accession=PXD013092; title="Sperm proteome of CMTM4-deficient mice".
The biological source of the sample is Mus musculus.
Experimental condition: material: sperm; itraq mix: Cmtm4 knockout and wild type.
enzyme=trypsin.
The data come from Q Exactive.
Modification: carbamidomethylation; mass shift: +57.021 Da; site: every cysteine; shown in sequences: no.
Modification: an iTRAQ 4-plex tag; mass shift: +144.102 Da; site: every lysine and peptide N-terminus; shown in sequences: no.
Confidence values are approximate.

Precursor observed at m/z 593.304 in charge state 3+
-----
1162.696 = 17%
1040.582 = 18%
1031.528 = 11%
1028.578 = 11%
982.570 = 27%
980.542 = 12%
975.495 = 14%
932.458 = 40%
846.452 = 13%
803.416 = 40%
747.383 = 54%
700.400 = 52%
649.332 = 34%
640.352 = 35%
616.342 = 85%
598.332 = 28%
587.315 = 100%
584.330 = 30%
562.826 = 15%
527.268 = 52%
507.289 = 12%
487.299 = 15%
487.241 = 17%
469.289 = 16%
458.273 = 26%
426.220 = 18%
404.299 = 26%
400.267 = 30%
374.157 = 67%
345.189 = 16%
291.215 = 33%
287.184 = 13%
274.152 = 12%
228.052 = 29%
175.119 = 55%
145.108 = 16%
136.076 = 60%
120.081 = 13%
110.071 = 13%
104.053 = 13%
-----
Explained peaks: y1 (175.12), y3 (426.22), y4 (527.27), y5 (640.35), y6 (803.42), y7 (932.46), y8 (1031.53), b2 (287.18), b3 (400.27), b4 (487.30), b5 (616.34), b6 (747.38), b7 (846.45), b8 (975.50), b4-H2O (469.29), b5-H2O (598.33), imm M (104.05), imm H (110.07), imm Y (136.08), tag ion (145.11)
Proposed peptide: AALSEMVEYITHNR - 0.99
Modified residues: only the fixed ones; Formula: C74[13C]3H124N21[15N]O24S; Theoretical neutral mass: 1776.8951 Da; Share of listed intensity explained: 52%; Protein match: Serine/threonine-protein phosphatase 2A 56 kDa regulatory subunit gamma isoform (Ppp2r5c, Q60996); Protein's organism: Mus musculus